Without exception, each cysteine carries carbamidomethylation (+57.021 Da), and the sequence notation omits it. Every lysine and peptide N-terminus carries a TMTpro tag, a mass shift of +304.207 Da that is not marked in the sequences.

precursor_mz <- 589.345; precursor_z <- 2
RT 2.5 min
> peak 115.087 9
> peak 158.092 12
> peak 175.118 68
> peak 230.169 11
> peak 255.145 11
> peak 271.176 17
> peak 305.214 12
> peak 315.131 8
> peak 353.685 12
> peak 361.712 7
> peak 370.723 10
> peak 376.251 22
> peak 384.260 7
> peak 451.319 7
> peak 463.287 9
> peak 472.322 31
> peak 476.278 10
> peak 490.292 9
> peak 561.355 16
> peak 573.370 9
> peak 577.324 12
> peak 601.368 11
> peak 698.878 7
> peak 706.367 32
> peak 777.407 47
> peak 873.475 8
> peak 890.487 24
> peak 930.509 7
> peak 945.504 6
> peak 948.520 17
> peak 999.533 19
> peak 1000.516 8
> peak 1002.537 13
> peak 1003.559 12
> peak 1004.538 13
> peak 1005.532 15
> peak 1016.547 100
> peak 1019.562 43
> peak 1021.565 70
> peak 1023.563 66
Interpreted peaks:
- y1 +R, 175.118
- y4 +ALL, 472.322
- y5 +E, 601.368
- b2 +GT, 463.287
- b3 +N, 577.324
- b4 +E, 706.367
- b5 +A, 777.407
- b6 +L, 890.487
- b7 +L, 1003.559
- y1-NH3, 158.092
- y2-NH3, 271.176
- y3-NH3, 384.260
- internal-NEA, 315.131
- whole tag, 305.214
Candidates:
#1 GTNEALLR [99%]
Theoretical neutral mass: 1176.6787 Da
Matched intensity: 36%
Bond coverage: 6 of 7
Protein: Peripherin (PRPH, P41219)
Residues: 331-338
Precursor neutral mass: 1176.675 Da

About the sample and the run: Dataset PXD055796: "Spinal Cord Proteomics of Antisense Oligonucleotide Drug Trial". The sample was obtained from Homo sapiens. Experimental condition: run type: fraction series; material: spinal cord tissue; extract: high-pH reversed-phase peptide fraction; fraction: 62. The sample was digested using trypsin. Mass spectrometer Orbitrap Astral, fragmentation HCD.